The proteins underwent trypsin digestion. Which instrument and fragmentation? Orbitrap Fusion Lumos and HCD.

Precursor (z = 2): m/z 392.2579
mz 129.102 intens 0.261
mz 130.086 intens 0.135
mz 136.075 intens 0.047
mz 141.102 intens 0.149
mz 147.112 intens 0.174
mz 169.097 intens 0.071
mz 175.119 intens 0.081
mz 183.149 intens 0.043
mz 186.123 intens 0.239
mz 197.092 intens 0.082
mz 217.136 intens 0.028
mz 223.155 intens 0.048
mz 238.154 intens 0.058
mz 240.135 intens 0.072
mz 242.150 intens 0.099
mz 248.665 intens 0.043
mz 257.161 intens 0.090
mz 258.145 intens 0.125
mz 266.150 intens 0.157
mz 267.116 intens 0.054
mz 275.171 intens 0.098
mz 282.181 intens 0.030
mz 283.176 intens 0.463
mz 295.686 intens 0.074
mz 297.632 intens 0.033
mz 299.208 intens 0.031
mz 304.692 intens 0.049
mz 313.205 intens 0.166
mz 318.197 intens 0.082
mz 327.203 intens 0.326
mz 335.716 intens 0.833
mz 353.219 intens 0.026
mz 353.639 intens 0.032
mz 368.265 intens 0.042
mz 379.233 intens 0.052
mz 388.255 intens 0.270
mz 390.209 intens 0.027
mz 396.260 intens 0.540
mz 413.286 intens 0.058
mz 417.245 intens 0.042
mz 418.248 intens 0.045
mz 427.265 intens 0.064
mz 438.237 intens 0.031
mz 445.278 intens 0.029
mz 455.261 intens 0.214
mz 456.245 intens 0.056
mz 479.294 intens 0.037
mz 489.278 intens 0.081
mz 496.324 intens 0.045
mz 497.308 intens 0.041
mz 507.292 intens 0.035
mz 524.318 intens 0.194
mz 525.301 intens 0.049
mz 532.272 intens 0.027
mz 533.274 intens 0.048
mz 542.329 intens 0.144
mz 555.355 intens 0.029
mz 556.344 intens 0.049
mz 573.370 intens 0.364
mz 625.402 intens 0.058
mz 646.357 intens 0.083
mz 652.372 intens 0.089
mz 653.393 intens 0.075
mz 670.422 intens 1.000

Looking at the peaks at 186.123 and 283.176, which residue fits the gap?
gap=97.053; residue=proline (P); residue mass=97.053

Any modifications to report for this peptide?
No modification to report.

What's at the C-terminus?
K, that is, lysine.

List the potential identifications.
KGPLIQK
Estimated probability: 99%

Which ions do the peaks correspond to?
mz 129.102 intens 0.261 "y1-H2O+"
mz 130.086 intens 0.135 "y1-NH3+"
mz 136.075 intens 0.047 "unknown"
mz 141.102 intens 0.149 "unknown"
mz 147.112 intens 0.174 "y1+"
mz 169.097 intens 0.071 "b2-NH3+"
mz 175.119 intens 0.081 "unknown"
mz 183.149 intens 0.043 "unknown"
mz 186.123 intens 0.239 "b2+"
mz 197.092 intens 0.082 "unknown"
mz 217.136 intens 0.028 "unknown"
mz 223.155 intens 0.048 "unknown"
mz 238.154 intens 0.058 "unknown"
mz 240.135 intens 0.072 "unknown"
mz 242.150 intens 0.099 "unknown"
mz 248.665 intens 0.043 "unknown"
mz 257.161 intens 0.090 "y2-H2O+"
mz 258.145 intens 0.125 "y2-NH3+"
mz 266.150 intens 0.157 "b3-NH3+"
mz 267.116 intens 0.054 "unknown"
mz 275.171 intens 0.098 "y2+"
mz 282.181 intens 0.030 "unknown"
mz 283.176 intens 0.463 "b3+"
mz 295.686 intens 0.074 "unknown"
mz 297.632 intens 0.033 "unknown"
mz 299.208 intens 0.031 "unknown"
mz 304.692 intens 0.049 "unknown"
mz 313.205 intens 0.166 "unknown"
mz 318.197 intens 0.082 "unknown"
mz 327.203 intens 0.326 "unknown"
mz 335.716 intens 0.833 "unknown"
mz 353.219 intens 0.026 "unknown"
mz 353.639 intens 0.032 "unknown"
mz 368.265 intens 0.042 "a4+"
mz 379.233 intens 0.052 "b4-NH3+"
mz 388.255 intens 0.270 "y3+"
mz 390.209 intens 0.027 "unknown"
mz 396.260 intens 0.540 "b4+"
mz 413.286 intens 0.058 "unknown"
mz 417.245 intens 0.042 "unknown"
mz 418.248 intens 0.045 "unknown"
mz 427.265 intens 0.064 "unknown"
mz 438.237 intens 0.031 "unknown"
mz 445.278 intens 0.029 "unknown"
mz 455.261 intens 0.214 "unknown"
mz 456.245 intens 0.056 "unknown"
mz 479.294 intens 0.037 "unknown"
mz 489.278 intens 0.081 "unknown"
mz 496.324 intens 0.045 "unknown"
mz 497.308 intens 0.041 "unknown"
mz 507.292 intens 0.035 "unknown"
mz 524.318 intens 0.194 "unknown"
mz 525.301 intens 0.049 "unknown"
mz 532.272 intens 0.027 "unknown"
mz 533.274 intens 0.048 "unknown"
mz 542.329 intens 0.144 "unknown"
mz 555.355 intens 0.029 "unknown"
mz 556.344 intens 0.049 "unknown"
mz 573.370 intens 0.364 "unknown"
mz 625.402 intens 0.058 "unknown"
mz 646.357 intens 0.083 "unknown"
mz 652.372 intens 0.089 "unknown"
mz 653.393 intens 0.075 "unknown"
mz 670.422 intens 1.000 "unknown"

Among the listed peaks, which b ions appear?
b2, b3 and b4.

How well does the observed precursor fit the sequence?
That is an error of -0.2 ppm, since the calculated m/z is 392.2580.

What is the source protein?
Protein lin-28 homolog B (Lin28b, Q45KJ6), residues 237 to 243.